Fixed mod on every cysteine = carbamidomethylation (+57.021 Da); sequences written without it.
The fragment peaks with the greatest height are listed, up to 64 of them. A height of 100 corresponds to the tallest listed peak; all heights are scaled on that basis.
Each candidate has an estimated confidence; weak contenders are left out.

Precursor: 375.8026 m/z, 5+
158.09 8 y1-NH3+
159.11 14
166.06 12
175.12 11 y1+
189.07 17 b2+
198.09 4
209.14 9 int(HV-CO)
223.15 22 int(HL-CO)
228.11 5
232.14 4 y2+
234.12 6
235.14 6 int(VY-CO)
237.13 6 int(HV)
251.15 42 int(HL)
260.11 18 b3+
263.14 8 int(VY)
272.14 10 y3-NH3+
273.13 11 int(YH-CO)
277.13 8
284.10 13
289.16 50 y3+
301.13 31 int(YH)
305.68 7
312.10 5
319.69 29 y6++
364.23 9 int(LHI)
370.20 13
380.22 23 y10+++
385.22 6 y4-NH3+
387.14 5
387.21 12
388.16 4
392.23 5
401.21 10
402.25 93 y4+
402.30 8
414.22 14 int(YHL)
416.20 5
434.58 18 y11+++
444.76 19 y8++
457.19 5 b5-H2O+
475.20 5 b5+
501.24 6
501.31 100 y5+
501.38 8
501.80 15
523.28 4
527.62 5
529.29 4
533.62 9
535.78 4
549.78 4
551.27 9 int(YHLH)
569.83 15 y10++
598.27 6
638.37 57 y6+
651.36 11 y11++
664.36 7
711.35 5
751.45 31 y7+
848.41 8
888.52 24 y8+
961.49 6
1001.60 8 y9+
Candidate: MGAQSVYHLHIHVLGGR 0.99
Modifications: none
Molecular formula: C83H131N27O21S
Theoretical neutral mass: 1873.9734 Da
Error: +1.7 ppm
Protein: Adenosine 5'-monophosphoramidase HINT2 (Hint2, Q9D0S9)
Location: 140-156
Protein's organism: Mus musculus
Stretches of unproven order: M1-G2, Q4-S5

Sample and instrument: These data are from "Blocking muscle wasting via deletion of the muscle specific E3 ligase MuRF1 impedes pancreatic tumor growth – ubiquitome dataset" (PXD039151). The sample was taken from Mus musculus. The study asks whether the muscle-specific E3 ubiquitin ligase MuRF1 is required for muscle wasting caused by pancreatic cancer. Wild-type and MuRF1 knockout mice received orthotopic KPC pancreatic tumor cells or saline (sham), and tibialis anterior muscles were collected over tumor progression. This dataset covers the ubiquitinome, measured on pooled muscle samples per group. Experimental condition: material: tibialis anterior muscle (pooled); extract: diGly (K-ε-GG) ubiquitin remnant peptide enrichment. The protein sample was treated with trypsin for digestion. The spectra come from Orbitrap Fusion Lumos, and fragmentation was by HCD.